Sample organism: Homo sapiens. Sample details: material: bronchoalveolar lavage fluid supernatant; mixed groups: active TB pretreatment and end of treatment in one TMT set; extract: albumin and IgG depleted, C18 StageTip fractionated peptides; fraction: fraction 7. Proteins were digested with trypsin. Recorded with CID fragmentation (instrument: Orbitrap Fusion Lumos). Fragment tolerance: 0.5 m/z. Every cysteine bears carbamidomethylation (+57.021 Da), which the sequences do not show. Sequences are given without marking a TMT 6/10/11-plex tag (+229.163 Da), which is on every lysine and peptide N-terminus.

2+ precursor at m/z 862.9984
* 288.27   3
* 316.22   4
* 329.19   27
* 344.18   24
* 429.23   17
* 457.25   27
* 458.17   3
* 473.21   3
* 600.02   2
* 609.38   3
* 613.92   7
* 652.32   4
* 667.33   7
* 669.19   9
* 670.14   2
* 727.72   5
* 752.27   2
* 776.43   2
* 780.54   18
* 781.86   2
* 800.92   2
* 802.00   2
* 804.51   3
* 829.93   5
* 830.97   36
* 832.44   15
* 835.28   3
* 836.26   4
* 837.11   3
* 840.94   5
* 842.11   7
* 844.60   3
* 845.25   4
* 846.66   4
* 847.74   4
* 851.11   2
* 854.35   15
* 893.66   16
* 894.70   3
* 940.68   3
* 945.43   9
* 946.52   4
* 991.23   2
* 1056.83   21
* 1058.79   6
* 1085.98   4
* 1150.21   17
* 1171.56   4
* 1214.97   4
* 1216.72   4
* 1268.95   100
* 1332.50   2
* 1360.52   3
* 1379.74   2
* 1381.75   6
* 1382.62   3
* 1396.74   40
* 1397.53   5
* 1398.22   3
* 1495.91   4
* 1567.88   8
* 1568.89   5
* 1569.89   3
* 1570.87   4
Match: NIPLLLYPQDGPR (confidence 99%)
PTMs: only the fixed ones; Formula: C77[13C]4H130N19[15N]O21; Calculated mass: 1723.9824 Da; Precursor mass error: -0.1 ppm; Explained intensity: 64%; Backbone bonds with an ion: 8 of 12; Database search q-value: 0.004; Cleavage: one end was not made by the enzyme; Residues whose order the peaks leave open: P8-D10, G11-R13
Annotation: [(316.22, "a1"), (329.19, "y3"), (344.18, "b1"), (429.23, "a2"), (457.25, "b2"), (458.17, "b2 13C"), (473.21, "y8^2"), (652.32, "y6-NH3"), (667.33, "b4"), (669.19, "y6"), (670.14, "y6 13C"), (780.54, "b5"), (832.44, "y7"), (893.66, "b6"), (894.70, "b6 13C"), (945.43, "y8"), (946.52, "y8 13C"), (1056.83, "b7"), (1171.56, "y10"), (1268.95, "y11"), (1379.74, "b10-NH3"), (1381.75, "y12"), (1382.62, "y12 13C"), (1396.74, "b10")]